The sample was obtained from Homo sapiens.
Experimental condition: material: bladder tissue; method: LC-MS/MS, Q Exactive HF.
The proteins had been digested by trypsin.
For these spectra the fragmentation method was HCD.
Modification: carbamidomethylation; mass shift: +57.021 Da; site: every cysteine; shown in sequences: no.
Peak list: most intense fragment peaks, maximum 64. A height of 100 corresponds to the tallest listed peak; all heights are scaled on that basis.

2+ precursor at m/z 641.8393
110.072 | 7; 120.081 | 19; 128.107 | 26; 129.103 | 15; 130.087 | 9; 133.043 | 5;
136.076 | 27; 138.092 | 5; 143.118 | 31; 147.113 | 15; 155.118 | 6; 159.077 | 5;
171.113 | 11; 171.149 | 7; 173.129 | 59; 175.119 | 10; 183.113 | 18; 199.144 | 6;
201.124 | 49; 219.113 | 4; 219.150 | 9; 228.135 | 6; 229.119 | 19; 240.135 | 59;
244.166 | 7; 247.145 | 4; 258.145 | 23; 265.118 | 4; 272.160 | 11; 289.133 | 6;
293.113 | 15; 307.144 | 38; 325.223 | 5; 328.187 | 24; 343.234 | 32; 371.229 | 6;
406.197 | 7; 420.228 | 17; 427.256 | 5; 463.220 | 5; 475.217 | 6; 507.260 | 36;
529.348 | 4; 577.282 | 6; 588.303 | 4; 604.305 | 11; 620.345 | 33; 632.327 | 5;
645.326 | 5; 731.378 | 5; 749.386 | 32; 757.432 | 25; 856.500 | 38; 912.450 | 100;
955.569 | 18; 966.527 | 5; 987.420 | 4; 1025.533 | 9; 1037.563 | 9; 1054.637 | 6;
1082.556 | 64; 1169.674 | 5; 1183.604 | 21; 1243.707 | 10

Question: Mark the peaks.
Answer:
147.113  y1
307.144  y2
420.228  y3
507.260  y4
620.345  y5
749.386  y6
912.450  y7
1025.533  y8
1082.556  y9
1183.604  y10
201.124  b2
258.145  b3
371.229  b4
129.103  y1-H2O
130.087  y1-NH3
289.133  y2-H2O
731.378  y6-H2O
183.113  b2-H2O
240.135  b3-H2O
645.326  b6-H2O
173.129  a2
343.234  a4
143.118  internal GI-CO
159.077  internal TG
171.113  internal GI
265.118  internal YE-CO
272.160  internal TGI
293.113  internal YE
406.197  internal IYE
463.220  internal GIYE
133.043  C(cam) immonium
136.076  Y immonium

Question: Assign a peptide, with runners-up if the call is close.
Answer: VTGIYELSLCK (prob. 99%)
Probable second peptide in the scan: IDVVVNNAGILR, 2+, precursor 641.88. Ions: y1 175.119, b2 229.119, b3 328.187, b4 427.256, y5 529.348, y7 757.432, y8 856.500, y9 955.569, y10 1054.637